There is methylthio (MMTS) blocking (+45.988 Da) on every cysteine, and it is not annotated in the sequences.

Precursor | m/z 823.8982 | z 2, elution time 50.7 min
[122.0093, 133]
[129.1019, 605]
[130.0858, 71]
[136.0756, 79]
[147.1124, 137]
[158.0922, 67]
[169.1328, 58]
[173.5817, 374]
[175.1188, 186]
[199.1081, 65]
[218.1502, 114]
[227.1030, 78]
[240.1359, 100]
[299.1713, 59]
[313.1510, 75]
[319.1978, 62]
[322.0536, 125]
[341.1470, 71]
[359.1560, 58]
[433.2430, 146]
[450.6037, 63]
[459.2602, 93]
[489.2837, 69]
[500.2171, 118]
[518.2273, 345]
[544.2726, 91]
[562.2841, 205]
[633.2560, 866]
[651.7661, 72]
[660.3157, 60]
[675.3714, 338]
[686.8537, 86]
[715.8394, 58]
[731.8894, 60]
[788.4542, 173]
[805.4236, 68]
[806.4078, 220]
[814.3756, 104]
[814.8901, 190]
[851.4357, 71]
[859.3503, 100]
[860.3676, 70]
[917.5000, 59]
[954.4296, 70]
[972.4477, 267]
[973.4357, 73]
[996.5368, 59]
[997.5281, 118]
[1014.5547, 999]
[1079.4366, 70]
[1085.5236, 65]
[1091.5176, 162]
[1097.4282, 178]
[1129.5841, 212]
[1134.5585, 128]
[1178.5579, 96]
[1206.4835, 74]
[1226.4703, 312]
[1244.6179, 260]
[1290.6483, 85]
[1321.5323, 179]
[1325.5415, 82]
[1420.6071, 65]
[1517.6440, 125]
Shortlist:
1. [Gln->pyro-Glu]-QYKDDPEILENTAK - almost certain, 99%
Modified residues: cyclisation to pyroglutamate on the N-terminus | Formula: C72H111N17O27 | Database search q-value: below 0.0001 | Source protein: ABPA3 (Scgb1b3, J3QJY4) | Location: 50-63 | Protein's organism: Mus musculus | Measured neutral mass: 1645.782 Da
Explained peaks: [(129.1019, "y1-H2O+"), (130.0858, "y1-NH3+"), (136.0756, "Imm-Y"), (147.1124, "y1+"), (199.1081, "int PE-CO"), (218.1502, "y2+"), (227.1030, "int PE"), (319.1978, "y3+"), (359.1560, "int KDD"), (433.2430, "y4+"), (459.2602, "y8++"), (500.2171, "b4-H2O+"), (518.2273, "b4+"), (544.2726, "y5-H2O+"), (562.2841, "y5+"), (633.2560, "b5+"), (675.3714, "y6+"), (686.8537, "y12++"), (788.4542, "y7+"), (814.8901, "parent-H2O++"), (859.3503, "b7+"), (917.5000, "y8+"), (954.4296, "b8-H2O+"), (972.4477, "b8+"), (996.5368, "y9-H2O+"), (997.5281, "y9-NH3+"), (1014.5547, "y9+"), (1085.5236, "b9+"), (1129.5841, "y10+"), (1244.6179, "y11+")]

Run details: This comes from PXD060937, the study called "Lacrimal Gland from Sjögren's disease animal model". This sample is of Mus musculus origin. Digestion of the proteins employed trypsin. The mass spectrometer used was Orbitrap Fusion ETD, with HCD as the fragmentation method.